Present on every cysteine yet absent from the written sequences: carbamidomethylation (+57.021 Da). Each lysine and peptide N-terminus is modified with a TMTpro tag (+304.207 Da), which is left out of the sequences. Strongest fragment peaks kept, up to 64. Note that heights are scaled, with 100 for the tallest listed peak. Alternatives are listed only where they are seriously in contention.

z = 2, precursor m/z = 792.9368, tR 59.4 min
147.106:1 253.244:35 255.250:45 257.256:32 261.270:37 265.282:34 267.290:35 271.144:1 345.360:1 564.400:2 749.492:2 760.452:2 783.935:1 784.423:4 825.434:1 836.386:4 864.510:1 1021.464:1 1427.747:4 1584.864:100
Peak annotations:
564.400  y2+
749.492  y4+
864.510  y5+
836.386  b5+
1021.464  b7+
783.935  p-H2O++
784.423  p-NH3++
1584.864  p+
Possible identities:
  ACGQDGQLK [75%]
Measured neutral mass: 1583.859 Da

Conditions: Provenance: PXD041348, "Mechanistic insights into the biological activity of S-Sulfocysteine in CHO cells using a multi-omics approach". The sample derives from Cricetulus griseus. Cell pellets lysed in RIPA, reduced/alkylated, on-bead trypsin digestion (KingFisher), TMTpro 16plex labeling, mixed, high-pH reversed-phase fractionation; nanoLC on Aurora C18 column with timsTOF Pro in DDA-PASEF positive mode. Recorded for this sample: run type: fraction series; strain: CHO-K1 GS; material: cells; extract: tryptic peptides, high pH reversed-phase fraction; fraction: fraction 2. Digestion enzyme: trypsin. Instrument of acquisition: timsTOF Pro.